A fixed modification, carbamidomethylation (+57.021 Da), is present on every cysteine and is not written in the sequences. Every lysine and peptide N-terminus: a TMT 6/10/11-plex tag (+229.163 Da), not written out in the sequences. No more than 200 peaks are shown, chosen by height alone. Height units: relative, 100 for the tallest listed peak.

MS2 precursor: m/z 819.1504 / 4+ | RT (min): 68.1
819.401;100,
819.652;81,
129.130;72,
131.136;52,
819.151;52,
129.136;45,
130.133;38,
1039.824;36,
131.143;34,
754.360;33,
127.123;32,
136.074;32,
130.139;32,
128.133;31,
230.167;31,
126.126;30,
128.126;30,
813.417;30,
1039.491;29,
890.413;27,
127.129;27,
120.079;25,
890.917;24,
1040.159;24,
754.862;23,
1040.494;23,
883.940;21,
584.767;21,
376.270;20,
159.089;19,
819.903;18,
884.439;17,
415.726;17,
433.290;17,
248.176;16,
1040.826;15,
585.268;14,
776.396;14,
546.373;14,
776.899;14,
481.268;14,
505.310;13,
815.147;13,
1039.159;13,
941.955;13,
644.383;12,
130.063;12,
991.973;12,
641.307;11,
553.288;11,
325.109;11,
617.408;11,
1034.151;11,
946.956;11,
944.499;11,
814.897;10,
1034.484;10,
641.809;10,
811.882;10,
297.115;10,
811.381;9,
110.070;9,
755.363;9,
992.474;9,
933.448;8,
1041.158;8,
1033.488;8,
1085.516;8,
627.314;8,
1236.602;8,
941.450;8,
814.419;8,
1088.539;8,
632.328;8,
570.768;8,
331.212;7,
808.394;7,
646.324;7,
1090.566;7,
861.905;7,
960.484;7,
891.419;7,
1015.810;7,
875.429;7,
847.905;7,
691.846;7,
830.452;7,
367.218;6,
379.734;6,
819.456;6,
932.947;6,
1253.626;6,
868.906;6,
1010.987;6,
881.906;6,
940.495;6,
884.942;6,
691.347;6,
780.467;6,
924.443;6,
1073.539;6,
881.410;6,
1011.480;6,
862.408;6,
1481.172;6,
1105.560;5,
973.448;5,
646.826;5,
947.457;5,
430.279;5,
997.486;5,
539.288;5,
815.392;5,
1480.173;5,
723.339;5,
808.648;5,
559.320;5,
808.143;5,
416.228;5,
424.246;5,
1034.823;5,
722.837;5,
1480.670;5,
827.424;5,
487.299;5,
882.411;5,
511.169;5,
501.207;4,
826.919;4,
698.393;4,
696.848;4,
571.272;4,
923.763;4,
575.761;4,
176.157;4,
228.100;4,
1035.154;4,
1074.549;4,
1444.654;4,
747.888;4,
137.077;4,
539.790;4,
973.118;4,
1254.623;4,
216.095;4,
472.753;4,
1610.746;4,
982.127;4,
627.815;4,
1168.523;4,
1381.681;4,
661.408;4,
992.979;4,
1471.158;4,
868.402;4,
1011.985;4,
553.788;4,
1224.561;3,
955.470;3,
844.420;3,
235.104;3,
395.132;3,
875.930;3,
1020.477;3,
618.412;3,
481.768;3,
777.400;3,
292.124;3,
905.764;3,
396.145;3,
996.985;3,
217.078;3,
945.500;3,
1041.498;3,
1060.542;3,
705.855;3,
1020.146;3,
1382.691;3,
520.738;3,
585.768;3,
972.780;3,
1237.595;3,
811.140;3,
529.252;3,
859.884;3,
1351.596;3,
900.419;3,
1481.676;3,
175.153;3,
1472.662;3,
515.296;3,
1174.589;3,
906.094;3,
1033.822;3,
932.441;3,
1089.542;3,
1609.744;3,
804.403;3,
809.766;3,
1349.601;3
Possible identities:
1) TVERDFQWTDNTGLQYENWREK (firm, 99%)
PTMs: only the fixed ones | Chemical formula: C140[13C]8H219N37[15N]2O45 | Error: -16.2 ppm | Explained intensity: 70% | Cleavages seen: 19 of 21 | From protein: Neurocan core protein (Ncan, P55066)
What each peak is: 120.079 = imm(F); 126.126 = reporter ion; 127.123 = reporter ion; 127.129 = reporter ion; 128.126 = reporter ion; 128.133 = reporter ion; 129.130 = reporter ion; 129.136 = reporter ion; 130.133 = reporter ion; 130.139 = reporter ion; 131.136 = reporter ion; 131.143 = reporter ion; 136.074 = imm(Y); 137.077 = imm(Y) M+1; 159.089 = imm(W); 216.095 = internal-NT; 217.078 = internal-TD; 230.167 = whole tag; 292.124 = internal-QY; 331.212 = b1; 376.270 = y1; 415.726 = b5++; 416.228 = b5++ M+1; 424.246 = y4++; 430.279 = b2; 472.753 = y5-NH3++; 481.268 = y5++; 481.768 = y5++ M+1; 487.299 = y2-H2O; 505.310 = y2; 553.288 = b7++; 553.788 = b7++ M+1; 559.320 = b3; 627.314 = y7++; 627.815 = y7++ M+1; 644.383 = y3-NH3; 646.324 = b8++; 646.826 = b8++ M+1; 661.408 = y3; 691.347 = y8++; 691.846 = y8++ M+1; 696.848 = b9++; 698.393 = b4-NH3; 747.888 = y9++; 754.360 = b10++; 754.862 = b10++ M+1; 755.363 = b10++ M+2; 776.396 = y10++; 776.899 = y10++ M+1; 777.400 = y10++ M+2; 811.381 = b11++; 811.882 = b11++ M+1; 813.417 = b5-NH3; 814.419 = b5-NH3 M+1; 814.897 = prec-NH3++++; 815.147 = prec-NH3++++ M+1; 815.392 = prec-NH3++++ M+2; 819.151 = prec++++; 819.401 = prec++++ M+1; 819.652 = prec++++ M+2; 819.903 = prec++++ M+3; 826.919 = y11++; 827.424 = y11++ M+1; 861.905 = b12++; 862.408 = b12++ M+1; 875.429 = y12-NH3++; 875.930 = y12-NH3++ M+1; 881.410 = b13-H2O++; 881.906 = b13-H2O++ M+1; 882.411 = b13-H2O++ M+2; 883.940 = y12++; 884.439 = y12++ M+1; 884.942 = y12++ M+2; 890.413 = b13++; 890.917 = b13++ M+1; 891.419 = b13++ M+2; 905.764 = y19+++; 906.094 = y19+++ M+1; 923.763 = b20+++; 932.441 = y13-H2O++; 932.947 = y13-NH3++; 933.448 = y13-NH3++ M+1; 941.450 = y13++; 941.955 = y13++ M+1; 944.499 = y5-NH3; 945.500 = y5-NH3 M+1; 946.956 = b14++; 947.457 = b14++ M+1; 960.484 = b6-NH3; 991.973 = y14++; 992.474 = y14++ M+1; 992.979 = y14++ M+2; 1010.987 = b15++; 1011.480 = b15++ M+1; 1011.985 = b15++ M+2; 1073.539 = y6-NH3; 1074.549 = y6-NH3 M+1; 1088.539 = b7-NH3; 1089.542 = b7-NH3 M+1; 1090.566 = y6; 1105.560 = b7; 1236.602 = y7-NH3; 1253.626 = y7; 1254.623 = y7 M+1; 1381.681 = y8; 1382.691 = y8 M+1

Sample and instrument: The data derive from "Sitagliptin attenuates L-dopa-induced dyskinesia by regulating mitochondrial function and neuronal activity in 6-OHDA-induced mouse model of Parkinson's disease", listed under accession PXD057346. In terms of species, the sample is from Mus musculus. Sample conditions: run type: fraction series; material: striatum; mixed conditions: vehicle + L-dopa and sitagliptin + L-dopa; fraction: fraction 07. Proteolysis was carried out with trypsin. Fragmentation was carried out by HCD, with Orbitrap Exploris 240 as the instrument.